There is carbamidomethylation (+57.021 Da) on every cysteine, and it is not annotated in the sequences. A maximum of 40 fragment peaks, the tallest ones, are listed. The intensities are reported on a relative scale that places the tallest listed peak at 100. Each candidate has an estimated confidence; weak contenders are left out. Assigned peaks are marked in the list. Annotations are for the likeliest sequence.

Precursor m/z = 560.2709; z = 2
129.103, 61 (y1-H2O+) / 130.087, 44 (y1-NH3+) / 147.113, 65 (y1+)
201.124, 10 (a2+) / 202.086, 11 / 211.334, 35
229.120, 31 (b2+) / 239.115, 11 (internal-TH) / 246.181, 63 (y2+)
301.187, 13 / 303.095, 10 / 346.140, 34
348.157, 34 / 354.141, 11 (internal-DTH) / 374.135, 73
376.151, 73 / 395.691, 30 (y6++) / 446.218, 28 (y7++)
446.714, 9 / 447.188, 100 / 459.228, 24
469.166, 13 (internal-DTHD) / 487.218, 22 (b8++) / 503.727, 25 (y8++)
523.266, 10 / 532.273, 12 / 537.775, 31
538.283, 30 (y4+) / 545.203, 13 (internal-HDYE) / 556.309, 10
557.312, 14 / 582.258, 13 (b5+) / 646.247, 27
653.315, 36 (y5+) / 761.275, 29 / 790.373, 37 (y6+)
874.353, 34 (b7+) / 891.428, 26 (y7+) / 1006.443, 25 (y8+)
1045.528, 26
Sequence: IDTHDYEVK
Conf.: 0.99
Precursor error: +2.5 ppm; Bond coverage: 7 of 8; From protein: Translation initiation factor IF-3 (infC, P0A3L0); Protein positions: 104-112; Protein's organism: Brucella abortus; Neutral mass: 1118.527 Da; Specificity: one end was not made by the enzyme; Order taken from the database: Y6-E7

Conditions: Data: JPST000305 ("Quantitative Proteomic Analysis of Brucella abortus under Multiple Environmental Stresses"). The sample is from Brucella abortus. Recorded for this sample: strain: 104-M; material: cells. Enzyme used for proteolysis: trypsin. Measured on Q Exactive.